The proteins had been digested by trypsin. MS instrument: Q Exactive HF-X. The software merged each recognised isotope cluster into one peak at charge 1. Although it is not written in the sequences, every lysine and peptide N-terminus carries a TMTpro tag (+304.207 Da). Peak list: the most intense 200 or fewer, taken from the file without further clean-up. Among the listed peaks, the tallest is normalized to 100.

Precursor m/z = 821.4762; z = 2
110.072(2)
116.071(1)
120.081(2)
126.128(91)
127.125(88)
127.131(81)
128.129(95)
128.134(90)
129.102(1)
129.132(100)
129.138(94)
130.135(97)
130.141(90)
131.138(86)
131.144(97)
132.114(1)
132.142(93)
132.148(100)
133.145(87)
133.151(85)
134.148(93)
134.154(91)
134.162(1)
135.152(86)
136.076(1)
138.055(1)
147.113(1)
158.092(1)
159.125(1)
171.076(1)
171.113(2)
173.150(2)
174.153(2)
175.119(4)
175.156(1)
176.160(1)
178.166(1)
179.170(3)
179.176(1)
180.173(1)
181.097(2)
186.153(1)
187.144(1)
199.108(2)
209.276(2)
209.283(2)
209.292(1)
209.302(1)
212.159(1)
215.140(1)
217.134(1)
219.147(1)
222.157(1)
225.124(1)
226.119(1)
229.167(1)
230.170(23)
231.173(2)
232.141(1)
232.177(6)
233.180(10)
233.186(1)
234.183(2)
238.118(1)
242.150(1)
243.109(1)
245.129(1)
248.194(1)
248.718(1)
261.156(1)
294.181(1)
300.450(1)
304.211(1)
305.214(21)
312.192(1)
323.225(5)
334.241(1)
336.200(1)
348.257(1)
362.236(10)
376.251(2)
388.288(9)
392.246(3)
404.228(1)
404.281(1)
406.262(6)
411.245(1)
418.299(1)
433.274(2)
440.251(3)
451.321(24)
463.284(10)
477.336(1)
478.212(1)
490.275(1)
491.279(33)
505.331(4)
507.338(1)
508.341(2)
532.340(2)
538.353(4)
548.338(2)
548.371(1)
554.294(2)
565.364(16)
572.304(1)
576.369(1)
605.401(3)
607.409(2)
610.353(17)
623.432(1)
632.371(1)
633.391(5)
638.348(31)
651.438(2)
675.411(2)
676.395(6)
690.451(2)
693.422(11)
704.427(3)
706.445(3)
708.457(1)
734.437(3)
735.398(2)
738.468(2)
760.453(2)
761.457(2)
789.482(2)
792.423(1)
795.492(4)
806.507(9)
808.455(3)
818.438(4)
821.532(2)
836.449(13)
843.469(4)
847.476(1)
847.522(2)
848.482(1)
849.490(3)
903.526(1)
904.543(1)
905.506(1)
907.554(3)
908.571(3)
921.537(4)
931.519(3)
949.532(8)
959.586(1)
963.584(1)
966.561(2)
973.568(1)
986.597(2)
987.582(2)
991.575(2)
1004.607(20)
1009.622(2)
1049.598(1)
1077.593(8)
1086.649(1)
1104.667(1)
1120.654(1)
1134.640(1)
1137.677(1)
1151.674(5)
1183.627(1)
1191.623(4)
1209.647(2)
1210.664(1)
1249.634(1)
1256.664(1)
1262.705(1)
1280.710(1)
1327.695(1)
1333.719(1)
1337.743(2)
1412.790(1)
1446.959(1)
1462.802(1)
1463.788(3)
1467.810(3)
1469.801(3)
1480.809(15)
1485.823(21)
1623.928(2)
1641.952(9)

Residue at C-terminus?
K = lysine.

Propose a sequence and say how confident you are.
GEFPTLQNK, 99%

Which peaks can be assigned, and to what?
imm(F) 120.08, reporter ion 126.13, reporter ion 127.13, reporter ion 127.13, reporter ion 128.13, reporter ion 128.13, reporter ion 129.13, reporter ion 129.14, reporter ion 130.14, reporter ion 130.14, reporter ion 131.14, reporter ion 131.14, reporter ion 132.14, reporter ion 132.15, reporter ion 133.15, reporter ion 133.15, reporter ion 134.15, reporter ion 134.15, reporter ion 135.15, internal PT-CO 171.11, internal PT-H2O 181.10, internal TL-CO 187.14, internal PT 199.11, internal TL 215.14, internal FP-CO 217.13, internal LQ 242.15, internal QN 243.11, internal FP 245.13, internal PTL-H2O 294.18, intact tag 305.21, internal PTL 312.19, a1 334.24, b1 362.24, internal PTLQ 440.25, y1 451.32, a2 463.28, b2 491.28, y2-NH3 548.34, internal PTLQN 554.29, y2 565.36, a3 610.35, b3 638.35, y3-H2O 675.41, y3-NH3 676.40, y3 693.42, b4 735.40, y4-NH3 789.48, y4 806.51, a5 808.46, b5-H2O 818.44, b5 836.45, y5 907.55, a6 921.54, b6-H2O 931.52, b6 949.53, y6-H2O 986.60, y6-NH3 987.58, y6 1004.61, a7 1049.60, b7 1077.59, y7-NH3 1134.64, y7 1151.67, y8-H2O 1262.71, y8 1280.71, p 1641.95